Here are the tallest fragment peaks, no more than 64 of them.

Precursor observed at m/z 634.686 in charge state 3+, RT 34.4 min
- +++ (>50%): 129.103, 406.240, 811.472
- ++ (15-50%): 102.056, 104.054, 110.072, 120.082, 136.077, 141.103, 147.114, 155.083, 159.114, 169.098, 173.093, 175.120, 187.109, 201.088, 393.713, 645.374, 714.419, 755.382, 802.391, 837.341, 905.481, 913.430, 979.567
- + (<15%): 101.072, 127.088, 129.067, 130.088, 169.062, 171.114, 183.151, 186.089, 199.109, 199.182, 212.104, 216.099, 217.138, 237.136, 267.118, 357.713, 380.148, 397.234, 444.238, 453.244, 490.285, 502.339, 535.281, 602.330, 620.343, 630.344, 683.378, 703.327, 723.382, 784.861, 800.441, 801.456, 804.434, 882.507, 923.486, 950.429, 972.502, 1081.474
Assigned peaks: 147.11 y1+ +K, 502.34 y5+, 714.42 y7+ +PD, 357.71 y7++, 811.47 y8+ +P, 406.24 y8++, 882.51 y9+ +A, 979.57 y10+ +P, 490.29 y10++, 199.11 b2+ +TP, 620.34 b7+, 923.49 b10+ +TTT, 129.10 y1-H2O+, 130.09 y1-NH3+, 187.11 y2-NH3+, 397.23 y8-H2O++, 602.33 b7-H2O+, 804.43 b9-H2O+, 905.48 b10-H2O+, 171.11 a2+
Suggested sequence: TPGPPGLTTTPAPPDKLGGK (very likely, 90%)
PTMs: none; Calculated monoisotopic mass: 1901.0258 Da; Bond coverage: 8 of 19; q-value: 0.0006; Protein's organism: Homo sapiens; Neutral mass: 1901.036 Da; Stretches of unproven order: T1-P2, G3-L7, P14-D15, K16-G19

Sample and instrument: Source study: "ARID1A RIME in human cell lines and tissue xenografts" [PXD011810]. Taxon: Homo sapiens. Cleavage enzyme: trypsin. Precursors were fragmented using HCD.